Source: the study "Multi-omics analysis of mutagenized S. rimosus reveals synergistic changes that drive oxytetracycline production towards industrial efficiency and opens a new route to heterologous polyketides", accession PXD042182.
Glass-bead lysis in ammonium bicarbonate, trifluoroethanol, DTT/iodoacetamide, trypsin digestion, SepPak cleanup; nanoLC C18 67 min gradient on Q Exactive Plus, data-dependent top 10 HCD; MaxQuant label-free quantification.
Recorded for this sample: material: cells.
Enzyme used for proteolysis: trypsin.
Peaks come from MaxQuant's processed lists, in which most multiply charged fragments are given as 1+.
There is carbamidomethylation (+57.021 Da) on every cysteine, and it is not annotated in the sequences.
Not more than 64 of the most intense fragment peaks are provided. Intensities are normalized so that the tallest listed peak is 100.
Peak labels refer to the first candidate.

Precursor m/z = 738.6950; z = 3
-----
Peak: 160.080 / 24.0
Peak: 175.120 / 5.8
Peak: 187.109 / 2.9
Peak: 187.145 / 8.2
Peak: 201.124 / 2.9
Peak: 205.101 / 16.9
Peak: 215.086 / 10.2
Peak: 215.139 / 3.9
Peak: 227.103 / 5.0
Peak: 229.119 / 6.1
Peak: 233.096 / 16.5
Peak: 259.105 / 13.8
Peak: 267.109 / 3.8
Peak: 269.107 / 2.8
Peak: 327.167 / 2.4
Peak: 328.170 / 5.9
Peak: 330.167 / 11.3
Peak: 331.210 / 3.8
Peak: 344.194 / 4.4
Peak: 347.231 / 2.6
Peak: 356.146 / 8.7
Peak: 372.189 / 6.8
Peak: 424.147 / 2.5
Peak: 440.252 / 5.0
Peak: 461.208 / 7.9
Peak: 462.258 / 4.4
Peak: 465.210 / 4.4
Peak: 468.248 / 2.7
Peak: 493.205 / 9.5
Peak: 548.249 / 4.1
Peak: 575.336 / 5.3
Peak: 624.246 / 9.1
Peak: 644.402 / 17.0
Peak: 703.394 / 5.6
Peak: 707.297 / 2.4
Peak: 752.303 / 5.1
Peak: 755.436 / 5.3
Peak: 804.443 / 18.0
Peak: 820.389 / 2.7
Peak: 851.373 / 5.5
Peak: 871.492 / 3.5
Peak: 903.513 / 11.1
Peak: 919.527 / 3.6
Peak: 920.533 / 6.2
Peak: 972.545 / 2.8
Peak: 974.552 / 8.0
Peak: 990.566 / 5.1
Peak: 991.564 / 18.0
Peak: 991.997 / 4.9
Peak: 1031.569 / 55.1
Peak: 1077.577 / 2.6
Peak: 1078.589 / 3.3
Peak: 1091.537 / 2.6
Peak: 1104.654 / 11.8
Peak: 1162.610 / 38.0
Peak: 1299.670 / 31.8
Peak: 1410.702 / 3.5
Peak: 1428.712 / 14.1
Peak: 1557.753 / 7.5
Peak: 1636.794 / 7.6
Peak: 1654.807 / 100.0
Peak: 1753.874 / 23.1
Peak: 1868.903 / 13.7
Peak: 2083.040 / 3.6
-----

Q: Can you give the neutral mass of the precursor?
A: 2213.063 Da, where the mass equals 3 times (m/z − 1.00728).

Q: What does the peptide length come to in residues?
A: The peptide is 20 residues long.

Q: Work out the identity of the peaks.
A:
y1 +R	175.120
y3 +GV	331.210
y5 +LM	575.336
y6 +Q	703.394
y7 +T	804.443
y8 +V	903.513
y9 +A	974.552
y10 +G	1031.569
y11 +M	1162.610
y12 +H	1299.670
y13 +E	1428.712
y14 +E	1557.753
y15 +P	1654.807
y16 +V	1753.874
y17 +D	1868.903
y19 +TI	2083.040
b2 +MT	233.096
b4 +ID	461.208
y13-H2O	1410.702
y15-H2O	1636.794
b2-H2O	215.086
b3-H2O	328.170
a2	205.101
int. TI-CO	187.145
int. VT	201.124
int. TI	215.139
int. PE	227.103
int. ID	229.119
int. EH	267.109
int. HM	269.107
int. TID	330.167
int. PEE	356.146
int. PEEH	493.205
int. PEEHM	624.246

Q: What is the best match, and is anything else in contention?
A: MTIDVPEEHMGAVTQLMGVR 0.99